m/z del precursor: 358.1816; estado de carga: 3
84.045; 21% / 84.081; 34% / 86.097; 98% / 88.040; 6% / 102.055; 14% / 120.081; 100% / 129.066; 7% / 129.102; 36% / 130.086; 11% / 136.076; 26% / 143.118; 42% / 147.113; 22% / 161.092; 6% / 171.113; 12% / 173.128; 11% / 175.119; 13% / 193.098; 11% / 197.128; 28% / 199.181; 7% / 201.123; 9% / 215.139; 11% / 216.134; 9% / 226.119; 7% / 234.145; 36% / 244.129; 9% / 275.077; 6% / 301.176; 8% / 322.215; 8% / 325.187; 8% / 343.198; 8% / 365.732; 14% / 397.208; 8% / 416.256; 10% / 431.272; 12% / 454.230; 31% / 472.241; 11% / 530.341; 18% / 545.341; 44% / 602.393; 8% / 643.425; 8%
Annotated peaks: 147.113 y(1) +K; 234.145 y(2) +S; 397.208 y(3) +Y; 454.230 y(4) +G; 244.129 b(2) +DK; 343.198 b(3) +V; 472.241 b(4) +E; 129.102 y(1)-H2O; 130.086 y(1)-NH3; 226.119 b(2)-H2O; 325.187 b(3)-H2O; 88.040 a(1); 216.134 a(2); 84.045 imm E-H2O; 84.081 imm K-NH3; 102.055 imm E; 120.081 imm F; 136.076 imm Y
Leading candidate: DKVEFGYSK (confidence 99%)
Formula: C49H73N11O16
Monoisotopic mass: 1071.5237 Da
Error: -0.7 ppm
Explained intensity: 50%
Bonds covered: 7 of 8
Measured neutral mass: 1071.523 Da

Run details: The sample under study is from Arabidopsis thaliana. Sample conditions: material: seedlings; time: 8 days growth, 6 h biotin labelling; medium: liquid medium; extract: streptavidin-purified biotinylated proteins, on-bead trypsin digest. Proteins were subjected to digestion with trypsin. Run on Q Exactive Plus.